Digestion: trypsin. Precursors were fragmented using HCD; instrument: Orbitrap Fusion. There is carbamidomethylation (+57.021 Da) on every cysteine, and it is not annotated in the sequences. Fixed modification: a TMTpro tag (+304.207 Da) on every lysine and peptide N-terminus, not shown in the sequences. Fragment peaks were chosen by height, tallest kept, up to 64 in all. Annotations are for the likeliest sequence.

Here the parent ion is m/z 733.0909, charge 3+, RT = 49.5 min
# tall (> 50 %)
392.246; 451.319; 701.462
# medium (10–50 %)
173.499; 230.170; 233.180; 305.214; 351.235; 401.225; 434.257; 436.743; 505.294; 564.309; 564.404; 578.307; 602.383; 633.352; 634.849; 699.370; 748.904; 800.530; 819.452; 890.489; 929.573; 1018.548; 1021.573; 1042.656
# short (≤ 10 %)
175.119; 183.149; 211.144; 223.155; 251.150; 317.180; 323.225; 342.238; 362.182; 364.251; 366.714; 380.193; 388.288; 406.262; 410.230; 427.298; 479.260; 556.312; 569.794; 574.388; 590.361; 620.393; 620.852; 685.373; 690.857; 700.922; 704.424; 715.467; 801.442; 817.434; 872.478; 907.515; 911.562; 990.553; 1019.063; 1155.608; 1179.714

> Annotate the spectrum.
451.319 y1
564.404 y2
701.462 y3
351.235 y3^2
800.530 y4
929.573 y5
1042.656 y6
1179.714 y7
590.361 y7^2
434.257 b1
505.294 b2
633.352 b3
819.452 b5
890.489 b6
1018.548 b7
1155.608 b8
578.307 b8^2
634.849 b9^2
699.370 b10^2
748.904 b11^2
817.434 b12^2
911.562 y5-H2O
801.442 b5-H2O
872.478 b6-H2O
569.794 b8-NH3^2
690.857 b10-NH3^2
406.262 a1
990.553 a7
223.155 int(HL-CO)
251.150 int(HL)
362.182 int(HLE-H2O)
380.193 int(HLE)
479.260 int(HLEV)
305.214 whole tag

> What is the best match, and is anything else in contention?
1. EAQVSAQHLEVHLK, 0.99

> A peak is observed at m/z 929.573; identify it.
The ion y5 gives the peak at m/z 929.573; it corresponds to the last 5 residues (EVHLK), charge 1+.